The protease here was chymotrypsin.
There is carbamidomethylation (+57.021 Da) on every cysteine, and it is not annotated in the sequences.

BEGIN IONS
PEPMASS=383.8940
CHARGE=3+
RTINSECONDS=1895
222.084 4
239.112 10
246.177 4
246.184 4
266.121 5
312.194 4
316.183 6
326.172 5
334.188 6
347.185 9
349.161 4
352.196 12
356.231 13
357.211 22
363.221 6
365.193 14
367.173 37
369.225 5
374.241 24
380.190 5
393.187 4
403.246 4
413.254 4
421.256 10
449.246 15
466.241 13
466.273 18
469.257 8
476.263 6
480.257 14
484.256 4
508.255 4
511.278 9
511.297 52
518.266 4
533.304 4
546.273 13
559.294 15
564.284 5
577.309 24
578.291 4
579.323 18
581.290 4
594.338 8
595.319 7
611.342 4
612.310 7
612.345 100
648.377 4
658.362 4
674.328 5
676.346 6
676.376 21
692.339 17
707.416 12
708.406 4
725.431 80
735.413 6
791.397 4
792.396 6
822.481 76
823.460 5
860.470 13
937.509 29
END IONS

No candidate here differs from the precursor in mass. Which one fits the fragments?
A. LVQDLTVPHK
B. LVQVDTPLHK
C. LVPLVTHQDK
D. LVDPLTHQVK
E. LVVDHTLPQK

Option D. b and y ion matches: 2 for A, 2 for B, 2 for C, 9 for D and 2 for E.

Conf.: secure, 99%
Peak identities: 239.112 [TH internal], 246.184 [y2], 312.194 [PLT internal], 326.172 [DPL internal], 334.188 [LTH-H2O internal], 349.161 [THQ-H2O internal], 352.196 [LTH internal], 356.231 [y3-H2O], 357.211 [y3-NH3], 363.221 [y6++], 365.193 [HQV internal], 367.173 [THQ internal], 374.241 [y3], 466.241 [THQV internal], 469.257 [y8++], 480.257 [LTHQ internal], 511.297 [y4], 577.309 [PLTHQ internal], 594.338 [y5-H2O], 595.319 [y5-NH3], 612.345 [y5], 676.376 [PLTHQV internal], 707.416 [y6-H2O], 708.406 [y6-NH3], 725.431 [y6], 822.481 [y7], 937.509 [y8]